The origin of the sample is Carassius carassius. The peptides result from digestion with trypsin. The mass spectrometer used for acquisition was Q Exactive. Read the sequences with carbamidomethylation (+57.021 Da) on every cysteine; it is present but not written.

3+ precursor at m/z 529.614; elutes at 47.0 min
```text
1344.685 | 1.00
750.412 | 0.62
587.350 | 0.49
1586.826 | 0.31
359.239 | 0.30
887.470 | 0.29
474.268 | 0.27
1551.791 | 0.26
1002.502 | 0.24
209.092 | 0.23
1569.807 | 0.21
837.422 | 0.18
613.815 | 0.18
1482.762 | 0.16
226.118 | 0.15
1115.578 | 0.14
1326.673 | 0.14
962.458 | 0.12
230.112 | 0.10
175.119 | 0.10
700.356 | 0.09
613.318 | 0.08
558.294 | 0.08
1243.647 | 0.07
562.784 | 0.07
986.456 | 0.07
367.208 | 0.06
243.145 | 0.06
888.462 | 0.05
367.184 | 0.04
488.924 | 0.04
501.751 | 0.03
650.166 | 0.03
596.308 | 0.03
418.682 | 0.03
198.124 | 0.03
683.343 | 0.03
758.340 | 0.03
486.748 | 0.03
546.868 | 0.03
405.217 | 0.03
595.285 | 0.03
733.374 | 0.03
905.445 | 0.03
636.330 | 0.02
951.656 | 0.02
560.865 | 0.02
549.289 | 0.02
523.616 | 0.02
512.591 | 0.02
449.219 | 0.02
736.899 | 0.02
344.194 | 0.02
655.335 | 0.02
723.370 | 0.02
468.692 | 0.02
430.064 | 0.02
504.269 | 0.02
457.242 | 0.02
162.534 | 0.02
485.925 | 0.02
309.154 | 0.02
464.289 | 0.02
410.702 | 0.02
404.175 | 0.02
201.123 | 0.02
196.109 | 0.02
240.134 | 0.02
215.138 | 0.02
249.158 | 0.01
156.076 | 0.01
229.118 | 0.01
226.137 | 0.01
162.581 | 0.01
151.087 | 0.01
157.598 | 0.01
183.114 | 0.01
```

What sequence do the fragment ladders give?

The precursor ion at m/z 529.614 carries charge 3+, so its neutral mass is 1585.820 Da.

Take water plus a proton (19.018) as the start and read the y series from the C-terminus:
y1 175.119: +156.101 = R
y3 359.239: +184.120 = possibly A + L/I
y4 474.268: +115.029 = D
y5 587.350: +113.082 = L/I
y6 750.412: +163.062 = Y
y7 887.470: +137.058 = H
y8 1002.502: +115.032 = D
y9 1115.578: +113.076 = L/I
y10 1243.647: +128.069 = Q
y11 1344.685: +101.038 = T
Going from the last y ion to the whole peptide (MH+): 242.14 = possibly E + L/I, or K + N

Starting from a proton (1.007), the b series reads from the N-terminus:
b2 243.145: +242.138 = possibly E + L/I, or K + N
b3 344.194: +101.049 = T
b? 700.356: +356.162 = an unassigned stretch
b? 837.422: +137.066 = H

Partial sequence: [gap 242.138]TQLDHYLD[gap 184.120]R. Each L may be isoleucine.

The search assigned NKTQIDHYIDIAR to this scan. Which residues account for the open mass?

NK weighs 242.138, for the gap of 242.138.
IA weighs 184.121, for the gap of 184.120.
Its calculated mass is 1585.821 Da, and the precursor gives 1585.820.

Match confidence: very high
Matched peaks: y11 at 1344.685, y6 at 750.412, y5 at 587.350, prec at 1586.826, y3 at 359.239, y7 at 887.470, y4 at 474.268, y8 at 1002.502, b7 at 837.422, y10-17(2+) at 613.815, b2-17 at 226.118, y9 at 1115.578, y11-18 at 1326.673, TQ internal at 230.112, y1 at 175.119, b6 at 700.356, y10-18(2+) at 613.318, y9(2+) at 558.294, y10 at 1243.647, b2 at 243.145, y8(2+) at 501.751, b6-17 at 683.343, y6-17 at 733.374, y9-18(2+) at 549.289, prec-18(3+) at 523.616, y12(2+) at 736.899, b3 at 344.194, y4-17 at 457.242, b7-17(2+) at 410.702, ID-28 internal at 201.123, ID internal at 229.118